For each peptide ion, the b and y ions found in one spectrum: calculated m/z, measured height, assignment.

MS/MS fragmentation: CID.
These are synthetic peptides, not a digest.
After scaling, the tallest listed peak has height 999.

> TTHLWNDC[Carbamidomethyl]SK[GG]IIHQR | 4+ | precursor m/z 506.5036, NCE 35
m/z 170.584 intensidad 10 <b3(2+)>
m/z 175.119 intensidad 50 <y1>
m/z 185.112 intensidad 20 <y4(3+)>
m/z 203.103 intensidad 40 <b2>
m/z 220.622 intensidad 30 <y3(2+)>
m/z 227.126 intensidad 20 <b4(2+)>
m/z 277.164 intensidad 30 <y4(2+)>
m/z 303.178 intensidad 50 <y2>
m/z 320.166 intensidad 60 <b5(2+)>
m/z 332.530 intensidad 40 <y7(3+)>
m/z 333.706 intensidad 50 <y5(2+)>
m/z 340.162 intensidad 50 <b3>
m/z 377.188 intensidad 50 <b6(2+)>
m/z 385.873 intensidad 180 <y8(3+)>
m/z 424.216 intensidad 110 <y9(3+)>
m/z 434.701 intensidad 230 <b7(2+)>
m/z 440.236 intensidad 180 <y3>
m/z 453.246 intensidad 90 <b4>
m/z 454.775 intensidad 140 <y6(2+)>
m/z 462.230 intensidad 150 <y10(3+)>
m/z 490.898 intensidad 380 <b11(3+)>
m/z 498.291 intensidad 999 <y7(2+)>
m/z 514.716 intensidad 30 <b8(2+)>
m/z 524.256 intensidad 70 <y11(3+)>
m/z 528.593 intensidad 20 <b12(3+)>
m/z 553.320 intensidad 90 <y4>
m/z 561.951 intensidad 100 <y12(3+)>
m/z 574.279 intensidad 30 <b13(3+)>
m/z 578.306 intensidad 539 <y8(2+)>
m/z 607.637 intensidad 250 <y13(3+)>
m/z 616.965 intensidad 30 <b14(3+)>
m/z 635.820 intensidad 230 <y9(2+)>
m/z 639.325 intensidad 140 <b5>
m/z 641.320 intensidad 60 <y14(3+)>
m/z 666.405 intensidad 50 <y5>
m/z 679.301 intensidad 20 <b10(2+)>
m/z 692.841 intensidad 180 <y10(2+)>
m/z 735.843 intensidad 30 <b11(2+)>
m/z 753.368 intensidad 60 <b6>
m/z 785.881 intensidad 30 <y11(2+)>
m/z 842.423 intensidad 40 <y12(2+)>
m/z 868.395 intensidad 40 <b7>

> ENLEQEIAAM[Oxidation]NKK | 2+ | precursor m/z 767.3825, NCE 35
m/z 244.093 intensidad 71 <b2>
m/z 275.208 intensidad 48 <y2>
m/z 357.177 intensidad 71 <b3>
m/z 389.251 intensidad 119 <y3>
m/z 486.219 intensidad 95 <b4>
m/z 524.776 intensidad 95 <y9(2+)>
m/z 536.286 intensidad 190 <y4>
m/z 589.298 intensidad 285 <y10(2+)>
m/z 607.323 intensidad 595 <y5>
m/z 614.278 intensidad 380 <b5>
m/z 645.840 intensidad 523 <y11(2+)>
m/z 678.360 intensidad 999 <y6>
m/z 694.330 intensidad 95 <b12(2+)>
m/z 702.861 intensidad 619 <y12(2+)>
m/z 743.321 intensidad 238 <b6>
m/z 791.444 intensidad 547 <y7>
m/z 856.405 intensidad 166 <b7>
m/z 920.487 intensidad 428 <y8>
m/z 927.442 intensidad 95 <b8>
m/z 998.479 intensidad 95 <b9>
m/z 1048.546 intensidad 452 <y9>
m/z 1145.514 intensidad 71 <b10>
m/z 1177.588 intensidad 285 <y10>
m/z 1259.557 intensidad 48 <b11>
m/z 1290.672 intensidad 71 <y11>
m/z 1387.652 intensidad 48 <b12>

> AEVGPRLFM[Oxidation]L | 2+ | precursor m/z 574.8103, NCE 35
m/z 201.087 intensidad 120 <b2>
m/z 279.137 intensidad 120 <y2>
m/z 300.155 intensidad 70 <b3>
m/z 357.177 intensidad 50 <b4>
m/z 396.725 intensidad 30 <y6(2+)>
m/z 425.236 intensidad 30 <y7(2+)>
m/z 426.206 intensidad 120 <y3>
m/z 435.745 intensidad 30 <b8(2+)>
m/z 474.770 intensidad 819 <y8(2+)>
m/z 509.263 intensidad 999 <b9(2+)>
m/z 539.290 intensidad 90 <y4>
m/z 610.331 intensidad 40 <b6>
m/z 695.391 intensidad 20 <y5>
m/z 723.415 intensidad 200 <b7>
m/z 792.444 intensidad 230 <y6>
m/z 849.465 intensidad 480 <y7>
m/z 870.483 intensidad 250 <b8>
m/z 948.534 intensidad 200 <y8>
m/z 1017.519 intensidad 30 <b9>

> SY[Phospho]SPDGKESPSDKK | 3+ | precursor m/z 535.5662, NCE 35
m/z 275.208 intensidad 180 <y2>
m/z 287.663 intensidad 30 <y5(2+)>
m/z 331.069 intensidad 430 <b2>
m/z 390.235 intensidad 10 <y3>
m/z 395.701 intensidad 80 <y7(2+)>
m/z 408.152 intensidad 20 <b7(2+)>
m/z 418.101 intensidad 310 <b3>
m/z 472.673 intensidad 60 <b8(2+)>
m/z 477.267 intensidad 40 <y4>
m/z 488.259 intensidad 839 <y9(2+)>
m/z 515.154 intensidad 140 <b4>
m/z 516.190 intensidad 140 <b9(2+)>
m/z 545.772 intensidad 50 <y10(2+)>
m/z 564.716 intensidad 10 <b10(2+)>
m/z 574.320 intensidad 90 <y5>
m/z 594.299 intensidad 210 <y11(2+)>
m/z 608.232 intensidad 30 <b11(2+)>
m/z 630.181 intensidad 260 <b5>
m/z 637.815 intensidad 999 <y12(2+)>
m/z 661.352 intensidad 90 <y6>
m/z 665.745 intensidad 210 <b12(2+)>
m/z 687.202 intensidad 40 <b6>
m/z 729.793 intensidad 80 <b13(2+)>
m/z 759.330 intensidad 70 <y13(2+)>
m/z 790.394 intensidad 50 <y7>
m/z 815.297 intensidad 40 <b7>
m/z 944.340 intensidad 10 <b8>
m/z 975.511 intensidad 10 <y9>
m/z 1128.425 intensidad 40 <b10>

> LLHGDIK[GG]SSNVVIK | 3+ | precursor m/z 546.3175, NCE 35
m/z 227.175 intensidad 40 <b2>
m/z 260.197 intensidad 50 <y2>
m/z 268.645 intensidad 20 <b5(2+)>
m/z 330.208 intensidad 20 <y6(2+)>
m/z 359.265 intensidad 60 <y3>
m/z 364.234 intensidad 70 <b3>
m/z 421.256 intensidad 20 <b4>
m/z 446.256 intensidad 839 <b7(2+)>
m/z 458.334 intensidad 50 <y4>
m/z 489.772 intensidad 140 <b8(2+)>
m/z 494.793 intensidad 260 <y8(2+)>
m/z 533.288 intensidad 30 <b9(2+)>
m/z 536.283 intensidad 170 <b5>
m/z 572.377 intensidad 80 <y5>
m/z 590.309 intensidad 20 <b10(2+)>
m/z 608.848 intensidad 60 <y10(2+)>
m/z 637.359 intensidad 190 <y11(2+)>
m/z 639.844 intensidad 60 <b11(2+)>
m/z 649.367 intensidad 230 <b6>
m/z 659.409 intensidad 240 <y6>
m/z 689.378 intensidad 130 <b12(2+)>
m/z 705.889 intensidad 599 <y12(2+)>
m/z 745.920 intensidad 130 <b13(2+)>
m/z 746.441 intensidad 999 <y7>
m/z 762.431 intensidad 40 <y13(2+)>
m/z 891.505 intensidad 30 <b7>